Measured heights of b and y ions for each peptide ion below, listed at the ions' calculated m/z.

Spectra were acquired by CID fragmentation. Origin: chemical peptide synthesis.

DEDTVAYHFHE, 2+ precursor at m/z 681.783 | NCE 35
pic 245.077 / 800 b2,
pic 285.119 / 1100 y2,
pic 360.104 / 800 b3,
pic 402.177 / 600 y6 2+,
pic 432.188 / 1500 y3,
pic 451.711 / 300 y7 2+,
pic 461.151 / 1700 b4,
pic 466.193 / 200 b8 2+,
pic 502.235 / 2100 y8 2+,
pic 539.727 / 300 b9 2+,
pic 559.749 / 2800 y9 2+,
pic 560.220 / 2200 b5,
pic 569.247 / 4900 y4,
pic 608.257 / 3601 b10 2+,
pic 624.270 / 3000 y10 2+,
pic 631.257 / 1400 b6,
pic 732.310 / 4500 y5,
pic 794.320 / 600 b7,
pic 803.347 / 10000 y6,
pic 902.416 / 3601 y7,
pic 931.379 / 1200 b8,
pic 1003.463 / 1300 y8,
pic 1078.448 / 800 b9,
pic 1118.490 / 1000 y9,
pic 1215.506 / 200 b10

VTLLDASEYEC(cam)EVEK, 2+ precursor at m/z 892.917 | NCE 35
pic 276.155 / 600 y2,
pic 314.207 / 400 b3,
pic 375.224 / 800 y3,
pic 427.292 / 900 b4,
pic 504.266 / 1100 y4,
pic 542.318 / 1200 b5,
pic 543.226 / 200 y8 2+,
pic 613.356 / 1600 b6,
pic 664.297 / 4600 y5,
pic 700.388 / 500 b7,
pic 736.316 / 900 y12 2+,
pic 793.340 / 8301 y6,
pic 829.430 / 2200 b8,
pic 843.382 / 400 y14 2+,
pic 956.403 / 9902 y7,
pic 992.494 / 1400 b9,
pic 1085.446 / 5098 y8,
pic 1121.536 / 1500 b10,
pic 1172.478 / 10000 y9,
pic 1243.515 / 5098 y10,
pic 1281.567 / 700 b11,
pic 1358.542 / 7500 y11,
pic 1410.609 / 1000 b12,
pic 1471.626 / 2100 y12,
pic 1509.678 / 1200 b13,
pic 1584.710 / 500 y13,
pic 1638.720 / 1000 b14

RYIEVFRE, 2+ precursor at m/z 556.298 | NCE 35
pic 304.162 / 323 y2,
pic 320.172 / 645 b2,
pic 433.256 / 968 b3,
pic 451.230 / 645 y3,
pic 482.772 / 10000 b7 2+,
pic 550.298 / 4194 y4,
pic 562.298 / 3547 b4,
pic 661.367 / 4839 b5,
pic 679.341 / 1290 y5,
pic 792.425 / 2581 y6,
pic 808.435 / 3547 b6,
pic 955.488 / 3225 y7